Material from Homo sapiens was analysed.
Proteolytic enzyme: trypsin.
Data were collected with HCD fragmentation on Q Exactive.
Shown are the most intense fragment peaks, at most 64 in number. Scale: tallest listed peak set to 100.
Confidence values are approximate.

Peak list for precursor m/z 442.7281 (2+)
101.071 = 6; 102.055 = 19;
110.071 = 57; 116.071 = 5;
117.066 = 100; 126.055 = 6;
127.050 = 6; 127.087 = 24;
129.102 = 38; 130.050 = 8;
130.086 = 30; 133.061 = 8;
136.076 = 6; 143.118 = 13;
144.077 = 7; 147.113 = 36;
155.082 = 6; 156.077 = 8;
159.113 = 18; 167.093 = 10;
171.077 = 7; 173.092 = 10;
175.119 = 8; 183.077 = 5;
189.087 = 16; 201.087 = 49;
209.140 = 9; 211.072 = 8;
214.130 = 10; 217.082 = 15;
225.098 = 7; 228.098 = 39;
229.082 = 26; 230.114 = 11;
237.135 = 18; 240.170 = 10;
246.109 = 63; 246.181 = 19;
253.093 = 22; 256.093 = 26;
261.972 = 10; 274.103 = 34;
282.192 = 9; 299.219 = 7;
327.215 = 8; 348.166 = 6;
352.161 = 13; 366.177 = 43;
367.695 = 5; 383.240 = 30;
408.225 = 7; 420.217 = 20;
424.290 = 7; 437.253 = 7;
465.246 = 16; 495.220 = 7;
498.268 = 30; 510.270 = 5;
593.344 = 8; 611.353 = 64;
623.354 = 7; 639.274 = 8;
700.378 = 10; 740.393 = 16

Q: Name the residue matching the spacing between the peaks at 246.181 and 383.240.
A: Gap 137.059: histidine (H), residue mass 137.059.

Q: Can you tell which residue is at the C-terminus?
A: K (lysine).

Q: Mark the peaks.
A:
147.11  y1 +K
246.18  y2 +V
383.24  y3 +H
498.27  y4 +D
611.35  y5 +I
740.39  y6 +E
274.10  b2 +[Carbamidomethyl]-SE
639.27  b5 +IDH
129.10  y1-H2O
130.09  y1-NH3
593.34  y5-H2O
256.09  b2-H2O
117.07  a1
246.11  a2
209.14  internal HV-CO
225.10  internal DH-CO
237.14  internal HV
253.09  internal DH
352.16  internal DHV
366.18  internal IDH
465.25  internal IDHV
495.22  internal EIDH
102.06  immonium E
110.07  immonium H

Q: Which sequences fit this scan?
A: [Carbamidomethyl]-SEIDHVK (0.85)

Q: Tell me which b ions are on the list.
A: b2 and b5.

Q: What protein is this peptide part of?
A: Keratin, type II cytoskeletal 6A (KRT6A, P02538), residues 393 to 399 (shared; other genes: 2).

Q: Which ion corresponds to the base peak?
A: The peak at m/z 117.066 is the ion a1, which here means the first residue (S), charge 1+, minus CO.